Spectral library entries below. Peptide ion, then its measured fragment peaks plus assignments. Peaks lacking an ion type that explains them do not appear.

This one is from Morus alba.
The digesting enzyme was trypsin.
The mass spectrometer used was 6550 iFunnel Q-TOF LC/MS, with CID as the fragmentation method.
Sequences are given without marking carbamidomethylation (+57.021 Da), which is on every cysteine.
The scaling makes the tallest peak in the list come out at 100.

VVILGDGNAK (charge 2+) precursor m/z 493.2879
* 72.08 ... 54 [imm(V)]
* 86.10 ... 23 [imm(L/I)]
* 147.11 ... 4 [y1]
* 171.15 ... 85 [a2]
* 199.14 ... 100 [b2]
* 199.18 ... 8 [internal-IL-28]
* 227.18 ... 7 [internal-IL]
* 312.23 ... 40 [b3]
* 394.22 ... 20 [y8(2+)]
* 397.31 ... 3 [a4]
* 425.31 ... 7 [b4]
* 504.25 ... 5 [y5]
* 561.26 ... 90 [y6]
* 674.34 ... 39 [y7]
* 787.43 ... 83 [y8]
Posterior probability: 0.99

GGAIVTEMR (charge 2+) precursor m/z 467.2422
* 86.10 ... 28 [imm(L/I)]
* 158.09 ... 19 [a3]
* 186.09 ... 36 [b3]
* 271.17 ... 95 [a4]
* 289.14 ... 10 [y2-17]
* 299.17 ... 21 [b4]
* 306.16 ... 11 [y2]
* 374.70 ... 10 [y6(2+)]
* 398.23 ... 33 [b5]
* 410.22 ... 32 [y7(2+)]
* 536.24 ... 37 [y4]
* 635.32 ... 100 [y5]
* 730.38 ... 19 [y6-18]
* 748.41 ... 20 [y6]
Posterior probability: 0.90